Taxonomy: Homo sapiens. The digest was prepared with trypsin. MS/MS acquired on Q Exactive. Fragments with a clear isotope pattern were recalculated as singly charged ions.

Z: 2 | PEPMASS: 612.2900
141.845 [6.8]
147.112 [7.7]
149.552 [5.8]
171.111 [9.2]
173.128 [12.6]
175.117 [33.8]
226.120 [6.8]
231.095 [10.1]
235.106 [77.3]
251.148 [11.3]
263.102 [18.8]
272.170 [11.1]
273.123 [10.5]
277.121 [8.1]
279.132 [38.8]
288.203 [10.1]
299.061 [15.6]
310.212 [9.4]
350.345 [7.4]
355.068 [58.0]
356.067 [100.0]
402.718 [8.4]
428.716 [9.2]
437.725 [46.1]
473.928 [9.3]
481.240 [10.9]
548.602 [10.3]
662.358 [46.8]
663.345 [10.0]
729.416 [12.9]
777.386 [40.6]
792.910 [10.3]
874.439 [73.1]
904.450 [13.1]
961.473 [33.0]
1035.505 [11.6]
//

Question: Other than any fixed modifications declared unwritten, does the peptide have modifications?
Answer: No, nothing to report.

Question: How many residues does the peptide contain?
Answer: 11 residues.

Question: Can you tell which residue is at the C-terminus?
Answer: R, arginine.

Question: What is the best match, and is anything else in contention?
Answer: DFSPDGGYIPR - 99%

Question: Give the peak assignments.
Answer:
m/z 175.117: y(1)
m/z 272.170: y(2)
m/z 662.358: y(6)
m/z 777.386: y(7)
m/z 874.439: y(8)
m/z 437.725: y(8)++
m/z 961.473: y(9)
m/z 481.240: y(9)++
m/z 263.102: b(2)
m/z 428.716: y(8)-H2O++
m/z 235.106: a(2)

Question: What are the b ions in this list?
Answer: b2.